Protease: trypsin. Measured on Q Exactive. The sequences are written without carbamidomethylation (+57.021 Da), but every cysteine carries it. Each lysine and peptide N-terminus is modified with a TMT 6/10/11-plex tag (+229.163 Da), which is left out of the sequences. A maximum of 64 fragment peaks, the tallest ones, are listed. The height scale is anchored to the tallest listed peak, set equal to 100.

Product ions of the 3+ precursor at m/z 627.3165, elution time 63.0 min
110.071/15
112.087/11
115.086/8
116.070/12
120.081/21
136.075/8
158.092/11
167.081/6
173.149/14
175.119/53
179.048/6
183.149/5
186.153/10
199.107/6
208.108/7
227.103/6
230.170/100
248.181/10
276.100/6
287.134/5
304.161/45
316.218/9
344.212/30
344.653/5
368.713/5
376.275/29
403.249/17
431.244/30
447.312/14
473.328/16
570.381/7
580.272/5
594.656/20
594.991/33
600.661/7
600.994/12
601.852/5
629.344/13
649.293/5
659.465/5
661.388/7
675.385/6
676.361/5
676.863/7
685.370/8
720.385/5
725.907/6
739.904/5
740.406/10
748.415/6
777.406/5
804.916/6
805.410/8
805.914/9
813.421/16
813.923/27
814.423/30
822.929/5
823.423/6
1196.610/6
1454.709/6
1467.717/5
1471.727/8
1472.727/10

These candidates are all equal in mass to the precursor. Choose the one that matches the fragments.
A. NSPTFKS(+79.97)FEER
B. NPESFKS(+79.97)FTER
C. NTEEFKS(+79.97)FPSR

Candidate A. Counting the matched b and y ions gives 6 for A, 3 for B and 2 for C.

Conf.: confident
Annotated peaks: 112.087 immonium R-NH3 | 120.081 immonium F | 158.092 y1-NH3 | 175.119 y1 | 230.170 tag ion | 287.134 y2-NH3 | 304.161 y2 | 316.218 a1 | 344.212 b1 | 403.249 a2 | 431.244 b2 | 580.272 y4 | 594.656 precursor-H3PO4 3+ | 594.991 precursor-H3PO4 3+ M+1 | 601.852 b7-H3PO4 2+ | 629.344 b4 | 649.293 y5-H3PO4 | 675.385 b8-H3PO4 2+ | 676.361 y9-H3PO4 2+ | 676.863 y9-H3PO4 2+ M+1 | 739.904 b9-H3PO4 2+